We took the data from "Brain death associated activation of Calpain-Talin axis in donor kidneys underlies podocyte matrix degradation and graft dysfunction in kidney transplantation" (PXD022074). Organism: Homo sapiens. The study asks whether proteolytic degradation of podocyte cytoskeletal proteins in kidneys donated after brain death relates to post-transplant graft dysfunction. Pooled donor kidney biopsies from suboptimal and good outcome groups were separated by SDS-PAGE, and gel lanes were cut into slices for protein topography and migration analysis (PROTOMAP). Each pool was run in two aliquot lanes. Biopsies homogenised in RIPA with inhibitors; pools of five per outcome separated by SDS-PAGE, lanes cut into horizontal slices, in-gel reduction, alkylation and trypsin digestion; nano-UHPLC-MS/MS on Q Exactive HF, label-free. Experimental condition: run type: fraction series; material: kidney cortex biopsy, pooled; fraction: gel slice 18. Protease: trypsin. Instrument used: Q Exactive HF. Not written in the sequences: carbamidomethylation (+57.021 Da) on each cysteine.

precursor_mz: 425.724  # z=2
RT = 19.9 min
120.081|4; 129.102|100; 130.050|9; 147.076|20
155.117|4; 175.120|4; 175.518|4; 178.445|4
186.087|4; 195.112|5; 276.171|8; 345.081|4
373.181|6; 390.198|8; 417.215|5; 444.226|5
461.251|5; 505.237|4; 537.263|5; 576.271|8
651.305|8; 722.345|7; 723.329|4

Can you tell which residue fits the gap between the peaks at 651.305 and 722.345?
The gap comes to 71.040. The residue that fits is alanine (A), residue mass 71.037.

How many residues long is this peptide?
Residue count: 7.

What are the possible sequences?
{"KANFKDQ": "99%"}

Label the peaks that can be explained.
120.081 [immonium F], 130.050 [y1-17], 147.076 [y1], 390.198 [y3], 417.215 [precursor-17(2+)], 444.226 [b4-17], 461.251 [b4], 505.237 [internal NFKD], 537.263 [y4], 651.305 [y5], 722.345 [y6]

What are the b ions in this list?
b4.

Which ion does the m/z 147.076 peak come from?
The annotation at m/z 147.076 is y1, which stands for the last residue (Q), charge 1+.